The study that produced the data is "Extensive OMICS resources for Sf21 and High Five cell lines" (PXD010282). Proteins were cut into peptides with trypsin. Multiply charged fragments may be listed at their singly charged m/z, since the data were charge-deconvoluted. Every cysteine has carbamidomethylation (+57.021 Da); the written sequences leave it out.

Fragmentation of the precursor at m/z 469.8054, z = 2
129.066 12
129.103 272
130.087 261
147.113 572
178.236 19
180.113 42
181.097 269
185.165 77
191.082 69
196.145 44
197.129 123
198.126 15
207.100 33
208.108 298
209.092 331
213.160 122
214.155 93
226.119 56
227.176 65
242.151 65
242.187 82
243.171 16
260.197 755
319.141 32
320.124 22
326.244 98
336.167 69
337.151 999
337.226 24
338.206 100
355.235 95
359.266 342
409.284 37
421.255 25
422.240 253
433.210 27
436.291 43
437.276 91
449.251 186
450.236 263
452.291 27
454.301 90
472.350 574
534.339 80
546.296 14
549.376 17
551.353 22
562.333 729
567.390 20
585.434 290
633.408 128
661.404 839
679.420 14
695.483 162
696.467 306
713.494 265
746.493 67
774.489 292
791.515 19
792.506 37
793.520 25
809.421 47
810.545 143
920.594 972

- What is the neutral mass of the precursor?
  937.596 Da, from (m/z − 1.00728) × 2.

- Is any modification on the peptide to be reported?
  No, nothing to report.

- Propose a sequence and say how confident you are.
  QPQILVLK, 99%

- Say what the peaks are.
  b3-17 = 337.151 | b6-18 = 661.404 | y2 = 260.197 | b5-18 = 562.333 | y4 = 472.350 | y1 = 147.113 | y3 = 359.266 | b2-17 = 209.092 | y6-17 = 696.467 | b2-18 = 208.108 | b7-18 = 774.489 | y5 = 585.434 | y1-18 = 129.103 | y6 = 713.494 | b4-17 = 450.236 | y1-17 = 130.087 | b4-18 = 449.251 | y7 = 810.545 | int. LV = 213.160 | int. ILV = 326.244 | int. QIL = 355.235 | int. QI-28 = 214.155 | int. QILV = 454.301 | y2-18 = 242.187 | int. LV-28 = 185.165 | b3-18 = 336.167 | int. IL = 227.176 | int. QI = 242.151 | b2 = 226.119 | b7 = 792.506 | y7-17 = 793.520 | int. PQILV = 551.353 | y2-17 = 243.171 | a2 = 198.126 | b6 = 679.420